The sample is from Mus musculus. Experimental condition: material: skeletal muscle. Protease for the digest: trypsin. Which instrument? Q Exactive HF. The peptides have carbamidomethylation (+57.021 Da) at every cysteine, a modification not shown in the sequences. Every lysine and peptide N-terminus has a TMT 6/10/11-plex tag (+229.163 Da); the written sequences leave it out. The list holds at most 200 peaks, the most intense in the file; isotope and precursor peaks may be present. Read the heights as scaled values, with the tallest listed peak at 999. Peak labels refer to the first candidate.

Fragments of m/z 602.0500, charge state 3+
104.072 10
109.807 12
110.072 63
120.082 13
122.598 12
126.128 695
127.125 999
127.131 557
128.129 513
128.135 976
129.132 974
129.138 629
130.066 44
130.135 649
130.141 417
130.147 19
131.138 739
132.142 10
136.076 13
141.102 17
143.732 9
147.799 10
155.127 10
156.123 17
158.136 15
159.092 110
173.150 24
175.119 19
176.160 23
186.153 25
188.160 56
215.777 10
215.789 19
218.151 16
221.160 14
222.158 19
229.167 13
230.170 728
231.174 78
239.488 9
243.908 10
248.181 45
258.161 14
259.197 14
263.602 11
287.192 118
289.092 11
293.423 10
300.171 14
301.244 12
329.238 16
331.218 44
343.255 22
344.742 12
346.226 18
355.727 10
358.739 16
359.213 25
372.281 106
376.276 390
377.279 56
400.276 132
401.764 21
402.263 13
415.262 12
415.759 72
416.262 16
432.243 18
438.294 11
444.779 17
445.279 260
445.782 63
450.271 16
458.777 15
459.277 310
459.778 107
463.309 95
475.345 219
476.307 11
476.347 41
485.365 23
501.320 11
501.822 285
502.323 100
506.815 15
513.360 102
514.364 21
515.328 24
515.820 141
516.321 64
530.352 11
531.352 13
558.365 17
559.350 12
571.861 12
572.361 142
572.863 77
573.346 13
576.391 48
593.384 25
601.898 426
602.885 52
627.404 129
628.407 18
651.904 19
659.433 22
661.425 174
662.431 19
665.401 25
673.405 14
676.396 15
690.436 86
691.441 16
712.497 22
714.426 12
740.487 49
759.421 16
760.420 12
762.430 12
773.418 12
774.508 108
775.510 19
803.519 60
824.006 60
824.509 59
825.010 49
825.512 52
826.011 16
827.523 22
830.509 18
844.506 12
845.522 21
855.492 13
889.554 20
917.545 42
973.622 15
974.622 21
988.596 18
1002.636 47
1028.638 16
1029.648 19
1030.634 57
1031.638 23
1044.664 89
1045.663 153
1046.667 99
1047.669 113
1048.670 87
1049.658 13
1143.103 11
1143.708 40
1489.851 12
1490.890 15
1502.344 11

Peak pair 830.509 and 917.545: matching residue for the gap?
The match is serine (S): gap 87.036, residue mass 87.032.

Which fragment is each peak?
126.128 reporter, 127.125 reporter, 127.131 reporter, 128.129 reporter, 128.135 reporter, 129.132 reporter, 129.138 reporter, 130.135 reporter, 130.141 reporter, 130.147 reporter, 131.138 reporter, 132.142 reporter isotope, 159.092 imm. W, 230.170 cleaved tag, 231.174 cleaved tag isotope, 331.218 y3^2, 358.739 b2^2, 359.213 b1, 376.276 y1, 377.279 y1 isotope, 415.759 b3^2, 416.262 b3^2 isotope, 450.271 b4-18^2, 459.277 b4^2, 459.778 b4^2 isotope, 475.345 y2, 476.347 y2 isotope, 506.815 b5-18^2, 515.820 b5^2, 516.321 b5^2 isotope, 572.361 b6^2, 572.863 b6^2 isotope, 661.425 y3, 662.431 y3 isotope, 665.401 b7^2, 774.508 y4, 775.510 y4 isotope, 830.509 b3, 889.554 a4, 917.545 b4, 974.622 y6, 1002.636 a5, 1030.634 b5, 1031.638 b5 isotope, 1143.708 b6

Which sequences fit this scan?
EKNSILWVK
Estimated confidence: 99%
Further peaks fit a co-eluting peptide: GLINLSK (2+, m/z 601.90): 400.276 b2, 463.309 y2, 513.360 b3, 576.391 y3, 627.404 b4, 690.436 y4, 740.487 b5, 803.519 y5, 827.523 b6